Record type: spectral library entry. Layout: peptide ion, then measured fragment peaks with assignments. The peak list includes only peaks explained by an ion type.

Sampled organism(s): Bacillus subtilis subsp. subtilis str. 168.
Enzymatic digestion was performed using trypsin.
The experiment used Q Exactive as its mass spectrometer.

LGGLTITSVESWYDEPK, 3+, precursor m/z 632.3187
<pre>
102.055,303 (imm. E)
129.102,577 (y1-H2O)
130.086,168 (y1-NH3)
136.075,767 (imm. Y)
143.118,104 (a2)
147.113,371 (y1)
159.091,687 (imm. W)
171.076,114 (internal TS-H2O)
171.113,249 (b2)
187.144,220 (internal LT-CO)
189.087,68 (internal TS)
197.128,102 (internal LT-H2O)
201.124,123 (internal VE-CO)
215.139,208 (internal LT)
226.155,109 (y2-H2O)
228.133,233 (b3)
229.117,74 (internal VE)
244.166,1000 (y2)
245.076,65 (internal DE)
246.124,161 (internal SW-CO)
274.118,155 (internal SW)
279.098,157 (internal YD)
355.196,297 (y3-H2O)
373.203,118 (y3)
424.254,232 (b5-H2O)
488.233,258 (y4)
555.348,68 (b6)
651.298,530 (y5)
837.370,159 (y6)
924.411,407 (y7)
1053.440,275 (y8)
</pre>
Match confidence: firm

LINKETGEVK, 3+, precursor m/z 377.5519
<pre>
129.102,410 (y1-H2O)
130.086,199 (y1-NH3)
147.113,435 (y1)
199.181,118 (a2)
246.181,79 (y2)
341.184,52 (internal KET-H2O)
359.192,1000 (internal KET)
395.714,26 (y7++)
452.742,22 (y8++)
533.289,44 (y5)
662.331,63 (y6)
</pre>
Match confidence: firm